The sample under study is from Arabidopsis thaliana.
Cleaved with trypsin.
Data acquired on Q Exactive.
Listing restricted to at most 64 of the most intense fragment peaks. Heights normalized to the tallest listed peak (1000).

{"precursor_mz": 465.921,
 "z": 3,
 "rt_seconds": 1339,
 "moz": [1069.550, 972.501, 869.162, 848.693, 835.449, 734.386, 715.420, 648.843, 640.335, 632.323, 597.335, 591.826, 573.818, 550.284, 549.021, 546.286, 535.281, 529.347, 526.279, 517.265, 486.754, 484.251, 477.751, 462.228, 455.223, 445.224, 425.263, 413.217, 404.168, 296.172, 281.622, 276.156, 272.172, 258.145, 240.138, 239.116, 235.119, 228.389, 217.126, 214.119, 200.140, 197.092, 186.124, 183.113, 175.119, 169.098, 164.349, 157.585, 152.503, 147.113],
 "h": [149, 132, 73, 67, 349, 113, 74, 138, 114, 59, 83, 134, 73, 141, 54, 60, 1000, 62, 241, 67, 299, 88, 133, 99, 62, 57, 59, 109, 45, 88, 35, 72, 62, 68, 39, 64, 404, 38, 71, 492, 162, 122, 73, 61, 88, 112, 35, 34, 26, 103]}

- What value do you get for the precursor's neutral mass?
  Subtract 1.00728 from the m/z and multiply the result by 3: 1394.741 Da.

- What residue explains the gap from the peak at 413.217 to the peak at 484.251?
  The spacing comes out at 71.034. That corresponds to alanine (A), residue mass 71.037.

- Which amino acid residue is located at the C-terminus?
  Residue: lysine (K).

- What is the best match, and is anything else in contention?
    VNIPHTHLAHEK 0.99

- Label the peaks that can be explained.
  y1 at 147.11, a2 at 186.12, b2-17 at 197.09, b2 at 214.12, int PH at 235.12, int HT at 239.12, y2-18 at 258.15, y2 at 276.16, y3 at 413.22, y8-18^2+ at 477.75, y4 at 484.25, y8^2+ at 486.75, y9-18^2+ at 526.28, y9^2+ at 535.28, y10^2+ at 591.83, y5 at 597.34, y11-17^2+ at 640.34, y11^2+ at 648.84, y6 at 734.39, y7 at 835.45, y8 at 972.50, y9 at 1069.55

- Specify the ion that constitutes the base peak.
  It is y9^2+ at m/z 535.281: the last 9 residues (PHTHLAHEK), charge 2+.

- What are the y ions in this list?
  y1, y2, y3, y4, y5, y6, y7, y8, y9, y10 and y11.

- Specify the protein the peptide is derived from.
  Probable methyltransferase PMT1 (At3g23300, Q8H118), residues 150 to 161 (other genes whose proteins hold it: 4).